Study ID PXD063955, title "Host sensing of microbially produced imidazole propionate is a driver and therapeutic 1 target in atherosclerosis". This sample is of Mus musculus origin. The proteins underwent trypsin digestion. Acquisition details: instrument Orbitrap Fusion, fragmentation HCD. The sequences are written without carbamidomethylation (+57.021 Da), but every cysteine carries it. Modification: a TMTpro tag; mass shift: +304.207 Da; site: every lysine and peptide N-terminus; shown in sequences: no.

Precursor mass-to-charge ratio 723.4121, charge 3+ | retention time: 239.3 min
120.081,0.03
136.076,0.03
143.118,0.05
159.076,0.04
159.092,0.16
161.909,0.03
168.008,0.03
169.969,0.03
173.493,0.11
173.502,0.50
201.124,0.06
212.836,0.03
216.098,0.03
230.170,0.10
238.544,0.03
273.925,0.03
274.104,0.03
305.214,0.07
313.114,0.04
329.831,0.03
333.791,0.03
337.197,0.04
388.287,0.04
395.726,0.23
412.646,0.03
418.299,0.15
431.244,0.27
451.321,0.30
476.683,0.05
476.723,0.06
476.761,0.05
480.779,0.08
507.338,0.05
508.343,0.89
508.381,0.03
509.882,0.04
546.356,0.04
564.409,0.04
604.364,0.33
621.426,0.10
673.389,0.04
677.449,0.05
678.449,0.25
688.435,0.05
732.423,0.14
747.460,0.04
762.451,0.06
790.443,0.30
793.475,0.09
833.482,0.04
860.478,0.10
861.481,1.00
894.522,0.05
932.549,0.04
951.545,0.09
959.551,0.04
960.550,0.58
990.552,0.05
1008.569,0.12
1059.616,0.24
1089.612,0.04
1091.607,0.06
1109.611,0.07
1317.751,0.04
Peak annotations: 451.32 -> y1 +K, 508.34 -> y2 +G, 621.43 -> y3 +I, 678.45 -> y4 +G, 793.48 -> y5 +D, 894.52 -> y6 +T, 951.55 -> y7 +G, 1008.57 -> y8 +G, 1109.61 -> y9 +T, 418.30 -> b1 +L, 604.36 -> b3 +GE, 790.44 -> b4 +W, 861.48 -> b5 +A, 960.55 -> b6 +V, 1059.62 -> b7 +V, 990.55 -> y8-18, 1091.61 -> y9-18, 762.45 -> a4, 833.48 -> a5, 932.55 -> a6, 159.08 -> internal TG, 201.12 -> internal VT, 216.10 -> internal TGG, 274.10 -> internal GTD, 159.09 -> W immonium, 305.21 -> tag ion
Ranked matches:
1) LGEWAVVTGGTDGIGK | 0.99
Elemental formula: C85[13C]14H160N20[15N]4O29; Theoretical neutral mass: 2167.2134 Da; Precursor error: +0.5 ppm; Observed mass: 2167.214 Da